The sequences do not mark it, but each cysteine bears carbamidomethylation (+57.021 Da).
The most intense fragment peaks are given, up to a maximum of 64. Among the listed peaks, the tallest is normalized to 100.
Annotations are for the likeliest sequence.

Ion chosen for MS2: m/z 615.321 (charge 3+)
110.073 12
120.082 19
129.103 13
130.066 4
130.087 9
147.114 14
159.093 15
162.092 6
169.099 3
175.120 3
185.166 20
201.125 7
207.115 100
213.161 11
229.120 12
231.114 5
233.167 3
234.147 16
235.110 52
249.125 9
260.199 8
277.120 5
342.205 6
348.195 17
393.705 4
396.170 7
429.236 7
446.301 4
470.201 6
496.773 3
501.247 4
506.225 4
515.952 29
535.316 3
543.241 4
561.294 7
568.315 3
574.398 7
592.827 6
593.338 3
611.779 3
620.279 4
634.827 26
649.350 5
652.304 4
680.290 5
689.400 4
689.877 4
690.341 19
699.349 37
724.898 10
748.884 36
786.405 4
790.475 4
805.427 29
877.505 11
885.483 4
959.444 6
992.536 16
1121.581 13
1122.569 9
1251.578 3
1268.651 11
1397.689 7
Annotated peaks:
y1	147.114
y2	260.199
y4	446.301
y5	574.398
y7	790.475
y8	877.505
y9	992.536
y9++	496.773
y10	1121.581
y10++	561.294
y11	1268.651
y11++	634.827
y12	1397.689
y12++	699.349
y13++	748.884
y14++	805.427
b2	235.110
b3	348.195
y1-H2O	129.103
y1-NH3	130.087
y12-H2O++	690.341
a2	207.115
internal LV-CO	185.166
internal VE-CO	201.125
internal LV	213.161
internal VE	229.120
internal EF-CO	249.125
internal EF	277.120
internal LVE	342.205
immonium F	120.082
Best candidate: SFLVEFEDSTDKSVIK
Estimated probability: 0.99
Alternatives: none
Share of listed intensity explained: 71% | Protein match: Carbonic anhydrase 5B, mitochondrial (CA5B, Q9Y2D0) | Position in protein: 101-116 | Precursor neutral mass: 1842.941 Da | Residues the ladder does not order: S1-F2, T10-D11, S13-V14

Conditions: Organism of origin: Homo sapiens. Fragmentation | HCD.